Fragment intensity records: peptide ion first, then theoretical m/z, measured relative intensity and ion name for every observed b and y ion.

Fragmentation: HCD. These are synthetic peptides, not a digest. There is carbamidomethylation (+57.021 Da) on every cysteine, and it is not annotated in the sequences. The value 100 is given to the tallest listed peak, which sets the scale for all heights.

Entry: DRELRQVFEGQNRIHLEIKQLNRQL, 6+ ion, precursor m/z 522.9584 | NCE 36
<peaks>
	899.542:6% y7
	788.096:5% b19+++
	771.447:18% y6
	746.082:12% y18+++
	745.398:20% b18+++
	707.703:38% b17+++
	697.059:6% y17+++
	670.363:4% b5
	664.689:6% b16+++
	654.045:13% y16+++
	643.389:34% y5
	635.038:4% y15+++
	627.880:9% y10++
	626.994:100% b15+++
	615.815:12% b10++
	592.352:13% y14+++
	587.304:26% b9++
	581.308:34% b14+++
	571.338:21% y9++
	543.613:51% b13+++
	530.305:61% y4
	522.783:67% b8++
	514.262:10% b4
	506.817:20% y8++
	464.609:2% y11+++
	450.275:19% y7++
	449.249:65% b7++
	418.922:4% y10+++
	416.262:17% y3
	401.178:15% b3
	399.714:32% b6++
	386.227:4% y6++
	381.228:1% y9+++
	335.685:15% b5++
	322.198:2% y5++
	272.135:4% b2
	260.160:2% y2
	201.093:1% b3++
	132.102:18% y1
</peaks>

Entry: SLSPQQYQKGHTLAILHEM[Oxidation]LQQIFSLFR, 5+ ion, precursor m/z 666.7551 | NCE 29
<peaks>
	1274.652:3% b22++
	1210.623:3% b21++
	910.515:5% y7
	850.104:23% b22+++
	807.418:39% b21+++
	782.456:14% y6
	770.399:13% b14++
	764.732:14% b20+++
	757.409:14% y19+++
	727.037:4% b19+++
	669.372:100% y5
	522.303:58% y4
	435.271:11% y3
	335.190:5% y5++
	322.187:8% y2
	288.155:8% b3
	201.123:56% b2
	175.119:8% y1
</peaks>

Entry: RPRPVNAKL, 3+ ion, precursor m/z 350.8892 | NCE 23
<peaks>
	894.552:1% y8
	791.464:1% b7
	641.398:1% y6
	460.283:100% b8++
	447.780:3% y8++
	445.277:2% y4
	410.262:1% b3
	396.235:29% b7++
	360.717:12% b6++
	321.203:1% y6++
	303.695:1% b5++
	260.197:1% y2
	254.161:1% b2
	205.635:3% b3++
	132.102:19% y1
</peaks>

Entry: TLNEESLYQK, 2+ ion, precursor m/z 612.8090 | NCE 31
<peaks>
	1010.479:100% y8
	896.436:28% y7
	767.393:29% y6
	638.351:31% y5
	551.319:12% y4
	505.743:4% y8++
	458.225:5% b4
	438.235:32% y3
	329.182:8% b3
	275.171:14% y2
	215.139:54% b2
	147.113:21% y1
</peaks>

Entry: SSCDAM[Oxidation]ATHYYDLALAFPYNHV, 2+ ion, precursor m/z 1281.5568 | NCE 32
<peaks>
	1933.810:5% b17
	1894.912:2% y16
	1823.875:2% y15
	1786.741:10% b16
	1715.704:8% b15
	1602.620:10% b14
	1585.769:7% y13
	1531.583:4% b13
	1422.705:8% y12
	1418.499:8% b12
	1303.472:5% b11
	1259.642:6% y11
	1144.615:9% y10
	1140.408:9% b10
	1031.531:5% y9
	977.345:11% b9
	960.494:8% y8
	893.874:2% b16++
	858.356:3% b15++
	847.410:13% y7
	840.286:2% b8
	801.814:5% b14++
	776.373:27% y6
	766.295:2% b13++
	709.753:4% b12++
	668.201:3% b6
	629.304:100% y5
	532.251:5% y4
	521.166:6% b5
	450.129:3% b4
	369.188:23% y3
	255.145:46% y2
</peaks>

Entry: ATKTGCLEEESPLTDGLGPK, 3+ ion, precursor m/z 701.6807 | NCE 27
<peaks>
	1371.664:2% y13
	1242.621:8% y12
	1206.531:17% b11
	1119.499:11% b10
	1113.579:10% y11
	990.456:8% b9
	984.536:30% y10
	965.975:4% y18++
	897.504:100% y9
	861.413:11% b8
	845.385:1% b16++
	800.451:14% y8
	732.371:11% b7
	708.837:2% b13++
	687.367:41% y7
	652.295:2% b12++
	619.287:7% b6
	603.769:12% b11++
	586.320:10% y6
	560.253:9% b10++
	495.732:6% b9++
	492.772:23% y10++
	471.293:8% y5
	459.256:2% b5
	449.256:78% y9++
	431.210:5% b8++
	402.235:2% b4
	344.187:1% y7++
	310.147:2% b6++
	301.187:9% y3
	244.166:3% y2
	173.092:6% b2
	147.113:3% y1
</peaks>